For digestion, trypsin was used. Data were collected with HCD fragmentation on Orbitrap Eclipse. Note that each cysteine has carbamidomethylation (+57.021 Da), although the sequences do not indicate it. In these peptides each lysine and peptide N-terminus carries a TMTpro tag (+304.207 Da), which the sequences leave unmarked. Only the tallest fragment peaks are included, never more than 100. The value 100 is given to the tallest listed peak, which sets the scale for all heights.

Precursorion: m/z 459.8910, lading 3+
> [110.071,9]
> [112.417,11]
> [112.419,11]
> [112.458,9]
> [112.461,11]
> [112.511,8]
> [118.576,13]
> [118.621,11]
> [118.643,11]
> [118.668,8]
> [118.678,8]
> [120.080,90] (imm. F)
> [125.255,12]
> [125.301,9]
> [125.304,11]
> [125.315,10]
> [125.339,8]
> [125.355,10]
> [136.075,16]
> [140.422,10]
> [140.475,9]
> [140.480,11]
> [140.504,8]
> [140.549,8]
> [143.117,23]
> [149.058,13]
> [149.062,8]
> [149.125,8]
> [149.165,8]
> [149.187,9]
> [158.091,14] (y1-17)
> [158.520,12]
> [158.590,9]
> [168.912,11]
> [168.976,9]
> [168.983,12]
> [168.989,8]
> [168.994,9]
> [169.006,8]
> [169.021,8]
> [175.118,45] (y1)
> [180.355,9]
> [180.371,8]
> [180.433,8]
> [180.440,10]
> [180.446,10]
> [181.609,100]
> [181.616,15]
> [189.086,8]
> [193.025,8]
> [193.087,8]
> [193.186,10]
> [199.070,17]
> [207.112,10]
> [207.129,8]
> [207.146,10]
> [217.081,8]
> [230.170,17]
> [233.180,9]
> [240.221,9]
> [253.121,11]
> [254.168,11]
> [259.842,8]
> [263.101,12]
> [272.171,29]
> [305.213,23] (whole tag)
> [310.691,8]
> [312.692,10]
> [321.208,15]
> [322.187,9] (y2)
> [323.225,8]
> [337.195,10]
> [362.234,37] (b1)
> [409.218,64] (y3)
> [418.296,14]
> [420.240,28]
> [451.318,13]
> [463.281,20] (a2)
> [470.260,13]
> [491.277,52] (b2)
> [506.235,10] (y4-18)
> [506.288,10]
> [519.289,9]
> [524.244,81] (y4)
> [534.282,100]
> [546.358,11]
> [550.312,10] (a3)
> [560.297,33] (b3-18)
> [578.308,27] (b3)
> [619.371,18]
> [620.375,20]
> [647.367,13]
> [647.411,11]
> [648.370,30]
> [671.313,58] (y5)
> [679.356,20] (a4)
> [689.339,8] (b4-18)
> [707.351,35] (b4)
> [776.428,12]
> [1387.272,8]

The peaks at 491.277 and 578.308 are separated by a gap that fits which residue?
The gap amounts to 87.031; the matching residue is serine (S) at residue mass 87.032.

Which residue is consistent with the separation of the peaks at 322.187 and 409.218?
Between the peaks lies a gap of 87.031, matching serine (S), for which the residue mass is 87.032.

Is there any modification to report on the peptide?
No.

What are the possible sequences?
1. GESEFDSFR 0.99

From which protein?
3'-5' RNA helicase YTHDC2 (YTHDC2, Q9H6S0), residues 182 to 190.

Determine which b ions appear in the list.
b1, b2, b3 and b4.